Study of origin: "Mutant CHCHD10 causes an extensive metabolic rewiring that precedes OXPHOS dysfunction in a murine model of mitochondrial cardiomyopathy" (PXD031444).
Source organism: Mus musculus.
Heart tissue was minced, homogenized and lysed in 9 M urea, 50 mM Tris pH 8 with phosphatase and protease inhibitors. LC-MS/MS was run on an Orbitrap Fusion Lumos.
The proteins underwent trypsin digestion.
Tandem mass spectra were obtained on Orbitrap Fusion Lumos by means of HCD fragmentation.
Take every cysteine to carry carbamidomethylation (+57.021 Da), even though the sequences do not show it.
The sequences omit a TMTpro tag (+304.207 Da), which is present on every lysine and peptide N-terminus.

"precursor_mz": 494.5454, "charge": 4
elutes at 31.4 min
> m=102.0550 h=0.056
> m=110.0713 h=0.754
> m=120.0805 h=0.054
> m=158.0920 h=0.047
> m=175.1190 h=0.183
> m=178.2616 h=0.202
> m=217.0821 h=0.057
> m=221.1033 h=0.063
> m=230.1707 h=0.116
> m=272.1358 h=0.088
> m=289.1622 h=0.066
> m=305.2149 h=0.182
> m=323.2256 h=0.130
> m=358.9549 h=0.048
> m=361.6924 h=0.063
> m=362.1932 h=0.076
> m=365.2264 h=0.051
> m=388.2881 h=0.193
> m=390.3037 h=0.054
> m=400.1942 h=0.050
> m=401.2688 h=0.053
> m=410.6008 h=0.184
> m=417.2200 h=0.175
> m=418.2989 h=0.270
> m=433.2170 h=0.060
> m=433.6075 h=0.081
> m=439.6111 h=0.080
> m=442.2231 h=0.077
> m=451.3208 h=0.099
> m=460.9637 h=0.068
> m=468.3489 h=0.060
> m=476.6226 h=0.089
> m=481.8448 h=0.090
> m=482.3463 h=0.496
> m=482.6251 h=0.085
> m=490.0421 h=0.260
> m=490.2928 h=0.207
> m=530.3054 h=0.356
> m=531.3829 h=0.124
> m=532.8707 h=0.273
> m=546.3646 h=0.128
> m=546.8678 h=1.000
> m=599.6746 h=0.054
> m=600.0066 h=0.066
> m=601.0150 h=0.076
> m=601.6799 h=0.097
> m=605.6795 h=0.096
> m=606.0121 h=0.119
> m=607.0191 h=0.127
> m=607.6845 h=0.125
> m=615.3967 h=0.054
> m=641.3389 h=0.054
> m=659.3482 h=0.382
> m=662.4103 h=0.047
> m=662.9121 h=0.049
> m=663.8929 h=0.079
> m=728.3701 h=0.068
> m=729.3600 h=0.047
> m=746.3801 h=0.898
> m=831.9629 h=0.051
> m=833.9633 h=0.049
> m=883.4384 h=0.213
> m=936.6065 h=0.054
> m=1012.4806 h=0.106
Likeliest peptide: LLKEHSELQNR
Reliability: 0.99
Also possible: none
Theoretical neutral mass: 1974.1508 Da
Precursor error: +0.9 ppm
Matched intensity: 70%
Backbone bonds with an ion: 10 of 10
From protein: B-cell receptor-associated protein 29 (Bcap29, Q61334)
Position in protein: 221-231
Order not shown by the fragments: none
Peaks accounted for:
y1+ 175.1190
y2+ 289.1622
y3+ 417.2200
y4+ 530.3054
y5+ 659.3482
y6+ 746.3801
y7+ 883.4384
y7++ 442.2231
y8+ 1012.4806
b1+ 418.2989
b2+ 531.3829
b3++ 482.3463
b4++ 546.8678
b5++ 615.3967
b5+++ 410.6008
b6+++ 439.6111
b7+++ 482.6251
b10+++ 601.0150
y1-NH3+ 158.0920
y2-NH3+ 272.1358
y3-NH3+ 400.1942
y5-H2O+ 641.3389
y6-H2O+ 728.3701
y6-NH3+ 729.3600
y7-H2O++ 433.2170
a1+ 390.3037
p-H2O++++ 490.0421
p-NH3++++ 490.2928
int. SE 217.0821
imm(E) 102.0550
imm(H) 110.0713
tag ion 305.2149